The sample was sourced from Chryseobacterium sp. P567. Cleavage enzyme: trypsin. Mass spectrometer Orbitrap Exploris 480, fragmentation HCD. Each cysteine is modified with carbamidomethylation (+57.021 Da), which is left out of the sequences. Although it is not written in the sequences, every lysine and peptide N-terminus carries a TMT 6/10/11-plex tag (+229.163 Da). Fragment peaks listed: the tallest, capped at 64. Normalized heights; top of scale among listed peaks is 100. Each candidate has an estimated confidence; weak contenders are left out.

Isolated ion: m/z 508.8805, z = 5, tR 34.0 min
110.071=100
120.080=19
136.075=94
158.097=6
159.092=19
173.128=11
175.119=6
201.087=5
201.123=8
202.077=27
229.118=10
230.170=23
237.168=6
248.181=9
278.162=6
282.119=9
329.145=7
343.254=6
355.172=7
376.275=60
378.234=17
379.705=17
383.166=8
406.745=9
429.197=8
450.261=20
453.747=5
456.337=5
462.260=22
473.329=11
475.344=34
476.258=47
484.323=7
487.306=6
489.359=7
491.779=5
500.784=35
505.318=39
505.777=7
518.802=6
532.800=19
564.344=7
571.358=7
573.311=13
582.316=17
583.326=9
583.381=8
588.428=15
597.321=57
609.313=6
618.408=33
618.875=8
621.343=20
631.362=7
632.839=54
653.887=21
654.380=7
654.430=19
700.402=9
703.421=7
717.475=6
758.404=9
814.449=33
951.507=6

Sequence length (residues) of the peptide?
Residues: 18.

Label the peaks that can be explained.
376.275 -> y1, 505.318 -> y2, 378.234 -> y4^2, 406.745 -> y5^2, 450.261 -> y6^2, 500.784 -> y7^2, 582.316 -> y8^2, 343.254 -> b1, 456.337 -> b2, 700.402 -> b4, 814.449 -> b5, 951.507 -> b6, 476.258 -> b6^2, 532.800 -> b7^2, 597.321 -> b8^2, 632.839 -> b9^2, 487.306 -> y2-18, 491.779 -> y7-18^2, 573.311 -> y8-18^2, 201.087 -> internal-EA, 282.119 -> internal-SGH, 383.166 -> internal-TSGH, 110.071 -> immonium H, 136.075 -> immonium Y, 230.170 -> cleaved tag

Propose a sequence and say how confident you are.
LLEDNHLEAIYTSGHLEK (confidence 99%)

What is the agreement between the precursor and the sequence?
Theory gives m/z 508.8810; the error is then -1.1 ppm.

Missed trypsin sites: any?
None.